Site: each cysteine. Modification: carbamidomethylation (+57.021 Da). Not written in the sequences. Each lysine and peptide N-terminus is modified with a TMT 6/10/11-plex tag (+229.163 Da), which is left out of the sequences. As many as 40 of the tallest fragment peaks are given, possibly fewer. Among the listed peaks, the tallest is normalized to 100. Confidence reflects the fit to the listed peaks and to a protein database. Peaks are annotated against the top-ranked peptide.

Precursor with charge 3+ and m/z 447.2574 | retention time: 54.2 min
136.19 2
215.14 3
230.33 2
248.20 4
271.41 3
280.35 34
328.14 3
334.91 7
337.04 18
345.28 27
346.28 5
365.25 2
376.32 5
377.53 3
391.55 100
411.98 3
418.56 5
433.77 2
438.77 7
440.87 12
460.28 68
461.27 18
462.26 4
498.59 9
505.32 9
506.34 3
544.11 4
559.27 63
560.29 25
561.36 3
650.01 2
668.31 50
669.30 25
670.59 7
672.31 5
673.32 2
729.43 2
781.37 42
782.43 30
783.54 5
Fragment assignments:
mz,ion
345.28,y3
460.28,y4
559.27,y5
280.35,y5++
672.31,y6
337.04,y6++
505.32,b3
668.31,b4
781.37,b5
391.55,b5++
440.87,b6++
498.59,b7++
136.19,Y immonium
461.27,y4 M+1
506.34,b3 M+1
560.29,y5 M+1
669.30,b4 M+1
673.32,y6 M+1
Proposed sequence: FGAYIVDGLR
Confidence in the match: secure
Modifications: only the fixed ones
Calculated mass: 1338.7499 Da
Precursor mass error: +0.4 ppm
Cleavages seen: 5 of 9
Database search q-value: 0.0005
Observed mass: 1338.750 Da
Residues the ladder does not order: F1-A3, G8-R10

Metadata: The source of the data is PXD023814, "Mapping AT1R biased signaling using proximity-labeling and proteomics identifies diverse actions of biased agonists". Sample organism: Homo sapiens. Experimental condition: material: cells (streptavidin-enriched proximity-labeled proteins); genotype: doxycycline-inducible AT1R-APEX overexpression; extract: biotin-streptavidin enrichment; method: TMT multiplexed labeling, Orbitrap. Peptides were generated by digestion with trypsin. Fragmentation technique: CID. Fragment m/z values are accurate only to about 0.5.